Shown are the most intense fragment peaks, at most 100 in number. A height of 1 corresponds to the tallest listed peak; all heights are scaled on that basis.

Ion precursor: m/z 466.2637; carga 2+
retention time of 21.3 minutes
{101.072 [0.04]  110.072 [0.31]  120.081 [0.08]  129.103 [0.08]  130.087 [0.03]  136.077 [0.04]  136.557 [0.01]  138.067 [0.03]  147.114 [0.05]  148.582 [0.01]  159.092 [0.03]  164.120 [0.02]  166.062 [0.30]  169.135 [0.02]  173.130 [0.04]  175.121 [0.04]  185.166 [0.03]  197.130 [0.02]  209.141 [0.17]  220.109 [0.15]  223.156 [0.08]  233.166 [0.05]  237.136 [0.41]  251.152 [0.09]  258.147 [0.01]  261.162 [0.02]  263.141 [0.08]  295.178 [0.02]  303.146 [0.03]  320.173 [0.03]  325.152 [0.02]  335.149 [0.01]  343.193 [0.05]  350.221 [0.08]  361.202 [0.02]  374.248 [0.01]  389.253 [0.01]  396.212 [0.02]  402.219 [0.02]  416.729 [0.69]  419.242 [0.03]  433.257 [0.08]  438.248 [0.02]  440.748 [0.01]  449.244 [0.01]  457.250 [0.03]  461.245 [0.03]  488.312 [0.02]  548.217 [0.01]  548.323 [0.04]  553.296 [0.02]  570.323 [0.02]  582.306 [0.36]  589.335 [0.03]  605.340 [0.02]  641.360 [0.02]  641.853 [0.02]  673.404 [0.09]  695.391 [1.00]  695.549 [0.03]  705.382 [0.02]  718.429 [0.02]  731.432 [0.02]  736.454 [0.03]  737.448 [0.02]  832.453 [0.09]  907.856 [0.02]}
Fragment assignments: y2 (263.141) | y3 (419.242) | y4 (582.306) | y5 (695.391) | y6 (832.453) | y6(2+) (416.729) | b2 (237.136) | b3 (350.221) | y3-17 (402.219) | a2 (209.141) | int HL-28 (223.156) | int HL (251.152) | int YR (320.173) | int LYR (433.257) | imm. H (110.072) | imm. F (120.081) | imm. Y (136.077)
Candidate: VHLYRPF (0.98)
Mods: none; Monoisotopic mass: 930.5076 Da; Explained intensity: 68%; Backbone bonds with an ion: 5 of 6; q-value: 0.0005

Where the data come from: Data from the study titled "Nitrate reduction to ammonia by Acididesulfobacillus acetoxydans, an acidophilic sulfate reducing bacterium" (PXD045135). The sample was taken from Acididesulfobacillus acetoxydans. Sample details: strain: DSM 29876; material: cells; medium: anoxic basal medium with glycerol and yeast extract; time: mid-exponential phase; treatment: nitrate as electron acceptor (20 mM nitrate). Proteolytic enzyme: trypsin. Recorded with HCD fragmentation (instrument: Orbitrap Exploris 480).